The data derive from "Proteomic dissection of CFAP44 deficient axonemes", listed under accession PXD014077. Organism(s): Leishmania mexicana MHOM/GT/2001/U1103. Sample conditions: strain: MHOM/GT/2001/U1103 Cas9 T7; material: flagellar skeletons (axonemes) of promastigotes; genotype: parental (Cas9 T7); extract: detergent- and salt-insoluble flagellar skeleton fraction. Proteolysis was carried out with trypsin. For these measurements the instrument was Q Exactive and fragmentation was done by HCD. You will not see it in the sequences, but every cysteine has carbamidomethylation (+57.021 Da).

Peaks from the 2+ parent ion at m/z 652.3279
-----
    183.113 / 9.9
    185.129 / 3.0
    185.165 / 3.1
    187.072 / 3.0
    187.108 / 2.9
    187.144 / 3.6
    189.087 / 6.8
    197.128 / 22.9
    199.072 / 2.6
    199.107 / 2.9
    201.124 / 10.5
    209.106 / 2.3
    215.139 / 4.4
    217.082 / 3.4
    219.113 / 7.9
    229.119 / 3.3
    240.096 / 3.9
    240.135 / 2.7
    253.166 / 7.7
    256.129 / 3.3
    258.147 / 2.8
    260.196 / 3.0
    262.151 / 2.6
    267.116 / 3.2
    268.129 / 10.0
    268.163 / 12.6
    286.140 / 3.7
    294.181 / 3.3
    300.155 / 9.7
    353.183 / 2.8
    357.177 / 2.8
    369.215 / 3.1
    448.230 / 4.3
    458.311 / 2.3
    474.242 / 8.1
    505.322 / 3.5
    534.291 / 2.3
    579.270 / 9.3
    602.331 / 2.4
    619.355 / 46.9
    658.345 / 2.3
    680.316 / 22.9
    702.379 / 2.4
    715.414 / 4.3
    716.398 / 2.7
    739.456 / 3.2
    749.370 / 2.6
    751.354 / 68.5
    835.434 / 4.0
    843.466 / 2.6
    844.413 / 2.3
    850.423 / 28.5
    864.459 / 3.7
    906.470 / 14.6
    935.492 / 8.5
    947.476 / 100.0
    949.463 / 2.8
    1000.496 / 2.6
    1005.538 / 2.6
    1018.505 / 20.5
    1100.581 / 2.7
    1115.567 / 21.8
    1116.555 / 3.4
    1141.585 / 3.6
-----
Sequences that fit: {"TSPAPVATMWSR": "99%"}
Calculated mass: 1302.6391 Da
Error: +1.7 ppm
Explained intensity: 62%
Backbone bonds with an ion: 9 of 11
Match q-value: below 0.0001
Source protein: Uncharacterized protein (LMXM_11_0310, E9ANH7)
Observed mass: 1302.641 Da
Order not fixed by the main ion series: T1-S2, S11-R12
Fragment matches: b2+ at 189.087, int PV at 197.128, int SPA at 256.129, a3+ at 258.147, y2+ at 262.151, b3-H2O+ at 268.129, int APV at 268.163, b3+ at 286.140, int SPAP at 353.183, b4+ at 357.177, int PVAT at 369.215, y3+ at 448.230, y8++ at 474.242, y4+ at 579.270, y5+ at 680.316, y6+ at 751.354, y7+ at 850.423, y8+ at 947.476, y9-H2O+ at 1000.496, y9+ at 1018.505, y10+ at 1115.567